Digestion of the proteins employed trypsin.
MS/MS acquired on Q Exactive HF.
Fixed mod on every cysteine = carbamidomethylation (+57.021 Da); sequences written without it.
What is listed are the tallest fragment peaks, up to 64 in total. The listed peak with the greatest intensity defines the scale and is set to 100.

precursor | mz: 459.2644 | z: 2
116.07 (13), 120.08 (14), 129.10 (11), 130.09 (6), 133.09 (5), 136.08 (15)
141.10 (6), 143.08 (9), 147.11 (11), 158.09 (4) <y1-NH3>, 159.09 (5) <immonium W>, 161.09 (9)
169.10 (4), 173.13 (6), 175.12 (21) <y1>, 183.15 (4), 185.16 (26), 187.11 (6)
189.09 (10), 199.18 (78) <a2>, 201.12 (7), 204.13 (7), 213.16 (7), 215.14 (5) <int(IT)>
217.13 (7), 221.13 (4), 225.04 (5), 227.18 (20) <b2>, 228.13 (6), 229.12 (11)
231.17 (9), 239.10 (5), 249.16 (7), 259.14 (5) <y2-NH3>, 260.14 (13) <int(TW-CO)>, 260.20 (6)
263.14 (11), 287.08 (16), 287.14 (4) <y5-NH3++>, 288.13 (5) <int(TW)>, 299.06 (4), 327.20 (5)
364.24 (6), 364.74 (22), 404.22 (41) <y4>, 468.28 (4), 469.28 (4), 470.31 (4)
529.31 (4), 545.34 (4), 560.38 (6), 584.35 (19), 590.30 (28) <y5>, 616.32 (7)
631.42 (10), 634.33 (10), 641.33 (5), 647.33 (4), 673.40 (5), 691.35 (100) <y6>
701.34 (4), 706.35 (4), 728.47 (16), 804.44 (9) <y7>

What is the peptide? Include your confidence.
LITWGATR
Match probability: 99%

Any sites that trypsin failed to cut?
None were missed.

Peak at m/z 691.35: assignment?
Peak m/z 691.35 -> y6: the last 6 residues (TWGATR), charge 1+.

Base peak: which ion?
The ion y6 gives the peak at m/z 691.35; it corresponds to the last 6 residues (TWGATR), charge 1+.

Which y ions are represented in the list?
y1, y4, y5, y6 and y7.